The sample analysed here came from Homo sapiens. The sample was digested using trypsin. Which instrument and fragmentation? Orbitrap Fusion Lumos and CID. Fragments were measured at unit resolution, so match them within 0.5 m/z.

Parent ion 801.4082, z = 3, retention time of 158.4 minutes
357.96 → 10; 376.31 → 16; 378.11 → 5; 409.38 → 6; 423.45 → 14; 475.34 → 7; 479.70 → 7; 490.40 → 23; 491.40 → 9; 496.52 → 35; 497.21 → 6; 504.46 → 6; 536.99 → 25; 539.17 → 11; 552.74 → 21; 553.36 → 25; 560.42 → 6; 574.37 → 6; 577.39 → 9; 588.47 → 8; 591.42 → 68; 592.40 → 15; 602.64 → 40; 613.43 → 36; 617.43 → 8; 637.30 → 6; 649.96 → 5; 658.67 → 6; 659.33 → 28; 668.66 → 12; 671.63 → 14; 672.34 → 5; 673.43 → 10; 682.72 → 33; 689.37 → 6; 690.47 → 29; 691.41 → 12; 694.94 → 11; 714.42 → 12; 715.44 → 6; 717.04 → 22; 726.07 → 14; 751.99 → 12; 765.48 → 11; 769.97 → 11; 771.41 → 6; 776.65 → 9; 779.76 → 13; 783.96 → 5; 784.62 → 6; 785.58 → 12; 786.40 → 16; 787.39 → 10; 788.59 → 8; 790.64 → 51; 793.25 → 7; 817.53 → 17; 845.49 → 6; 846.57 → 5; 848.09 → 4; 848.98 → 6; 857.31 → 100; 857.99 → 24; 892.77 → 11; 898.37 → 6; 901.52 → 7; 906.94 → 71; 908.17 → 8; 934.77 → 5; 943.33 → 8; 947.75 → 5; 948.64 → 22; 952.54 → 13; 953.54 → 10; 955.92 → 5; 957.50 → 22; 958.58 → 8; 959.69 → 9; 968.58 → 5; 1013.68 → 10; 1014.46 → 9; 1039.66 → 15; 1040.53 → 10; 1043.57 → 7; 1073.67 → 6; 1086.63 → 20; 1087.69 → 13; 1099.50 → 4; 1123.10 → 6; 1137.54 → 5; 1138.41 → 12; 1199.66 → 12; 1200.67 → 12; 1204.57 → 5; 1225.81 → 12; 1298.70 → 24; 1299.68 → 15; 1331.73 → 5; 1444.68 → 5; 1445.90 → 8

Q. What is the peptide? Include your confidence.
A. {"(tmt)-AIYHMLNMC(cam)SFDVTNK(tmt)": "almost certain"}

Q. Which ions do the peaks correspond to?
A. 357.96 [b4^2], 376.31 [y1], 423.45 [b5^2], 490.40 [y2], 491.40 [y2 M+1], 536.99 [b7^2], 574.37 [y3-17], 577.39 [b3], 591.42 [y3], 592.40 [y3 M+1], 602.64 [b8^2], 673.43 [y4-17 or b9-18^2], 682.72 [b9^2], 690.47 [y4], 691.41 [y4 M+1], 714.42 [b4], 715.44 [b4 M+1], 717.04 [b10-18^2], 726.07 [b10^2], 779.76 [y11^2], 790.64 [b11-18^2], 817.53 [a5], 845.49 [b5], 857.31 [b12^2], 952.54 [y6], 953.54 [y6 M+1], 1039.66 [y7], 1040.53 [y7 M+1], 1199.66 [y8], 1444.68 [y10]